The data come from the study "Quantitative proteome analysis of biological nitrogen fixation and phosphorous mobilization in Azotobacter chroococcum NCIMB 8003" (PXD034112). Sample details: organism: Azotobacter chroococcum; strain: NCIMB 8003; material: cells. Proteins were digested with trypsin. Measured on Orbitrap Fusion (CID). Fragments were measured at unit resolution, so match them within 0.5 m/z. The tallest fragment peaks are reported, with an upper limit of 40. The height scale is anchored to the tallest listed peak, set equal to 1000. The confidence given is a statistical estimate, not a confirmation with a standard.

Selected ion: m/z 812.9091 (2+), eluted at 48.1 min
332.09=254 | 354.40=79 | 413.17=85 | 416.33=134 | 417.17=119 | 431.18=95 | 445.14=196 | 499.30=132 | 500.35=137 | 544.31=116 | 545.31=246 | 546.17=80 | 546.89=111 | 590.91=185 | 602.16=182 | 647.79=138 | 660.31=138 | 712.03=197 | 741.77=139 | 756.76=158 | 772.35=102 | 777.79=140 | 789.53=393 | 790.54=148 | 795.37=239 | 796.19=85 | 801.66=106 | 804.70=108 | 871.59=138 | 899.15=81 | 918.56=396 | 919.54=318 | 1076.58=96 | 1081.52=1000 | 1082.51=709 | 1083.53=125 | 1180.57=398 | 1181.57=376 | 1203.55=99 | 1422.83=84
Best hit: AMEIVYEEDELKR
Conf.: almost certain, 99%
Runners-up: none found
Mass error: +13.7 ppm | Share of listed intensity explained: 62% | Bonds covered: 9 of 12 | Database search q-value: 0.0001 | Measured neutral mass: 1623.804 Da | Order taken from the database: A1-M2, L11-R13
Ions assigned: 332.09 b3; 354.40 b6(2+); 416.33 y3; 445.14 b4; 544.31 b5; 545.31 y4; 546.17 y4+i; 590.91 y9(2+); 647.79 y10(2+); 660.31 y5; 712.03 y11(2+); 772.35 y6-NH3; 789.53 y6; 790.54 y6+i; 918.56 y7; 1081.52 y8; 1082.51 y8+i; 1180.57 y9; 1422.83 y11